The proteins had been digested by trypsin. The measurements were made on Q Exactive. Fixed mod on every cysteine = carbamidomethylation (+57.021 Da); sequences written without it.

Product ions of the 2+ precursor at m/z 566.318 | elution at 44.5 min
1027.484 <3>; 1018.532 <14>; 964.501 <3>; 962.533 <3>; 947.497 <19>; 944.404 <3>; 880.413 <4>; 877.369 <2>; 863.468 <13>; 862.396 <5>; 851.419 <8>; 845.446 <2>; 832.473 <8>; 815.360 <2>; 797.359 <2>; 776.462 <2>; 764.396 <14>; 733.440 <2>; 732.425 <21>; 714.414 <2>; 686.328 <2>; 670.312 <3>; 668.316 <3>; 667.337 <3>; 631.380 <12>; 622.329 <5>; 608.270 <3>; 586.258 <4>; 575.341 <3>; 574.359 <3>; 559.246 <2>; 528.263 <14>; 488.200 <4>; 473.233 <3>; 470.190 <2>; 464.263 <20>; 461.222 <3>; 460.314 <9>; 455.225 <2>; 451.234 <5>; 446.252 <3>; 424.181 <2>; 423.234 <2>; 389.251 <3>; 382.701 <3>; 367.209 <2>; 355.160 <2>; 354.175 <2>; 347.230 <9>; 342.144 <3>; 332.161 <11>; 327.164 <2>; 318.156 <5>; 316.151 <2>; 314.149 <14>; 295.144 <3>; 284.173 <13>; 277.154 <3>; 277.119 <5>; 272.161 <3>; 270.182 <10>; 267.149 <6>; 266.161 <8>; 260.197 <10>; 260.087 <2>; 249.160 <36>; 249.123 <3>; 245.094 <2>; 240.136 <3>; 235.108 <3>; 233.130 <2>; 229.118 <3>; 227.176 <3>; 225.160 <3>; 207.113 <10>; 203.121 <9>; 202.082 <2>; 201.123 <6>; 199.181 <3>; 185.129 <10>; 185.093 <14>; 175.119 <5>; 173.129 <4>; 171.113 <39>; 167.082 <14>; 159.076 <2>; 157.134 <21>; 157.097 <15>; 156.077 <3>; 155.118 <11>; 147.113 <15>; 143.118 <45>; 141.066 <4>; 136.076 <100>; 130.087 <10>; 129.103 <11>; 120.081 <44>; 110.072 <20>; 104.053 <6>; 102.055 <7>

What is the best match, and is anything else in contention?
1. IADGSLDLSIK [0.99]

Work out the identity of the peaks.
  157.134 a2
  947.497 y9
  147.113 y1
  129.103 y1-H2O
  130.087 y1-NH3
  260.197 y2
  185.129 b2
  347.230 y3
  460.314 y4
  832.473 y8
  575.341 y5
  272.161 a3
Likely also present: GIVMTGGGSLLK (2+, m/z 566.82): b2 171.113, b3 270.182, y6 574.359, y7 631.380, y8 732.425, y9 863.468, y10 962.533